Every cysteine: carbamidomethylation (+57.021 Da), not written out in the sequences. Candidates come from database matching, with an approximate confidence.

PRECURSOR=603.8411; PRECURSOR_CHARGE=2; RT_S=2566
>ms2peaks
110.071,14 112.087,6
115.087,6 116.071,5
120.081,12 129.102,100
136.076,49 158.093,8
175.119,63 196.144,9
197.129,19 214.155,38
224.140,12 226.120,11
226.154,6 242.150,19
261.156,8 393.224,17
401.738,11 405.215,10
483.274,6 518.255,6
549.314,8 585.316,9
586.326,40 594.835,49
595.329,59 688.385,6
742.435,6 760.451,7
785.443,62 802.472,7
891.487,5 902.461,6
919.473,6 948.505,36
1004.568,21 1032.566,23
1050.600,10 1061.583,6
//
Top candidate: QLYPRNFLR, secure, 99%
Modified residues: none
Theoretical neutral mass: 1205.6669 Da
Matched intensity: 68%
Bonds covered: 5 of 8
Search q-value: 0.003
Neutral mass: 1205.668 Da
Order not fixed by the main ion series: Q1-L2, P4-R5, N6-F7
Marked peaks: 175.12 is y1, 549.31 is y4, 802.47 is y6, 401.74 is y6^2, 483.27 is y7^2, 242.15 is b2, 405.22 is b3, 919.47 is b7, 1032.57 is b8, 158.09 is y1-NH3, 688.39 is y5-NH3, 785.44 is y6-NH3, 393.22 is y6-NH3^2, 948.51 is y7-NH3, 1061.58 is y8-NH3, 224.14 is b2-H2O, 902.46 is b7-NH3, 214.16 is a2, 891.49 is a7, 1004.57 is a8, 594.84 is precursor-H2O^2, 595.33 is precursor-NH3^2, 112.09 is R-NH3 immonium, 120.08 is F immonium, 136.08 is Y immonium

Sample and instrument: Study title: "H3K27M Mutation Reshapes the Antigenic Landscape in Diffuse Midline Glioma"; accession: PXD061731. This sample is of Homo sapiens origin. The sample: strain: BT245; material: cells; genotype: H3K27M mutant (parental); health: diffuse midline glioma, H3K27-altered; treatment: untreated; medium: tumour stem medium; extract: HLA class I immunoprecipitation (W6/32). No protease digestion was performed before the peptides were measured. For these measurements the instrument was Orbitrap Exploris 480 and fragmentation was done by HCD.